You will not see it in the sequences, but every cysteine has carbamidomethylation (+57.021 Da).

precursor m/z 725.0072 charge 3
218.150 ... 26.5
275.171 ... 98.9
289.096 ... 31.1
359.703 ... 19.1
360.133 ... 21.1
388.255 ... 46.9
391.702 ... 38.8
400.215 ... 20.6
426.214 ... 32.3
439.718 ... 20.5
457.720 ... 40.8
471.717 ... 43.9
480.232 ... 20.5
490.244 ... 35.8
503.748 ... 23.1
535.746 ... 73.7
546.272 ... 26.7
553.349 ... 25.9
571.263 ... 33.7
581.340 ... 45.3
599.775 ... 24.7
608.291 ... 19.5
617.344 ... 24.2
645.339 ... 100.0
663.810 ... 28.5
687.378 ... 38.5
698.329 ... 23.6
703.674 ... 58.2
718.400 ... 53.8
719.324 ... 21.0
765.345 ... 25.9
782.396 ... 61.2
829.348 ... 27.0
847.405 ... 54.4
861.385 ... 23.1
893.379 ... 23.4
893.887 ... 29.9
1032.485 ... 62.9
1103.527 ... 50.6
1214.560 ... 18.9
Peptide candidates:
#1 M[Oxidation]REIVHCQAGQCGNQIGAK	confident, 99%
Calculated mass: 2171.9987 Da; Error: +0.5 ppm; Bond coverage: 13 of 18; Measured neutral mass: 2172.000 Da
Fragment annotation: 218.150 -> y2; 275.171 -> y3; 289.096 -> internal CQ; 360.133 -> internal CQA; 388.255 -> y4; 391.702 -> b6++; 471.717 -> b7++; 535.746 -> b8++; 546.272 -> b4; 571.263 -> b9++; 581.340 -> b5-CH4SO; 599.775 -> b10++; 617.344 -> a5; 645.339 -> b5; 663.810 -> b11++; 687.378 -> y7; 703.674 -> p-CH4SO+++; 718.400 -> b6-CH4SO; 719.324 -> p-NH3+++; 782.396 -> b6; 829.348 -> b14++; 847.405 -> y8; 893.379 -> b15++; 893.887 -> b15++ 13C; 1032.485 -> y10; 1103.527 -> y11; 1214.560 -> y12-NH3

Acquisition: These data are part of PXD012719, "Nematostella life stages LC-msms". Species of origin: Nematostella vectensis. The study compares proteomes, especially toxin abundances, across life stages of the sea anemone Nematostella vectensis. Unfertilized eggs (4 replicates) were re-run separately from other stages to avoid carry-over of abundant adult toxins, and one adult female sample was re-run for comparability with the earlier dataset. Protein cleavage by trypsin. Spectra from Q Exactive, fragmentation method HCD.